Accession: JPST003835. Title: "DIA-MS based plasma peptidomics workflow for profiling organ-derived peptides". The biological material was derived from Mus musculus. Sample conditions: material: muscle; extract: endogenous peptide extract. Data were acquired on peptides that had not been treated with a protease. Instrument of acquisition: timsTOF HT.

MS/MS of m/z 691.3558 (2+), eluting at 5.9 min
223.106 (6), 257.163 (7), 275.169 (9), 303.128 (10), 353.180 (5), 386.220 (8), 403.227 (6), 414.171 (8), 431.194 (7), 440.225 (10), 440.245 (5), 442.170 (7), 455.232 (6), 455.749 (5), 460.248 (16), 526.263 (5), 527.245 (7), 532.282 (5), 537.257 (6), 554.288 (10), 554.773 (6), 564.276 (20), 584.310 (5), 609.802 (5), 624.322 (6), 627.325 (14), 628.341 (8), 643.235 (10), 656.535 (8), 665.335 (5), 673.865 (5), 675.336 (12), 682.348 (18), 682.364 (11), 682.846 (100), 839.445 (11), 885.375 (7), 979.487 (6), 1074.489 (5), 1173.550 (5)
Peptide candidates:
1. QSSQLKSYGQQK	very strong, 99%
Formula: C58H96N18O21
Calculated mass: 1380.6997 Da
Share of listed intensity explained: 46%
Cleavages seen: 5 of 11
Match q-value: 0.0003
Source protein: Svs2 protein (Semg1, Q3B802)
Taxon: Mus musculus
Fragment assignments: 275.169 (y2) | 403.227 (y3) | 460.248 (y4) | 627.325 (y11^2) | 303.128 (b3) | 979.487 (b9) | 526.263 (b5-H2O) | 527.245 (b5-NH3) | 682.348 (precursor-H2O^2) | 682.846 (precursor-NH3^2)